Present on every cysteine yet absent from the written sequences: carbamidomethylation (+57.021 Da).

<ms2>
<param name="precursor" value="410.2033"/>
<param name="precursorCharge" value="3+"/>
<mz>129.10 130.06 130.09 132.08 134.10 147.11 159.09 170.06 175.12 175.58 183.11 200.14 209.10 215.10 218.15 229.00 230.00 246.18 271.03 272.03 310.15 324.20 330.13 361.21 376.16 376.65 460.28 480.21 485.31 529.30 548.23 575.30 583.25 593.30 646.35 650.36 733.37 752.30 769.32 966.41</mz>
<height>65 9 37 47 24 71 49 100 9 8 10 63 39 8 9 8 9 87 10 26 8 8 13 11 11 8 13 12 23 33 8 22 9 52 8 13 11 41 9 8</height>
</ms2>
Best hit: WAHTSADVDVK, probability 0.99
Modified residues: none | Bond coverage: 7 of 10 | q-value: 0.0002 | Protein's organism: Trichoplusia ni
Peak assignments:
* 246.18 = y(2)
* 147.11 = y(1)
* 129.10 = y(1)-H2O
* 159.09 = immonium W
* 130.09 = y(1)-NH3
* 575.30 = y(5)
* 330.13 = int. DVD
* 460.28 = y(4)
* 376.16 = b(7)-H2O++
* 733.37 = y(7)
* 361.21 = y(3)
* 646.35 = y(6)
* 310.15 = int. AHT

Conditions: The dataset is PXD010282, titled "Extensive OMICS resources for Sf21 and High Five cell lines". The study covers Spodoptera frugiperda and Trichoplusia ni. Sample details: strain: High Five; material: cells; extract: tryptic peptides, high pH reversed-phase prefractionated; method: MaxQuant Andromeda peak list, HCD FTMS. Proteins were cut into peptides with trypsin. Peaks come from MaxQuant's processed lists, in which most multiply charged fragments are given as 1+.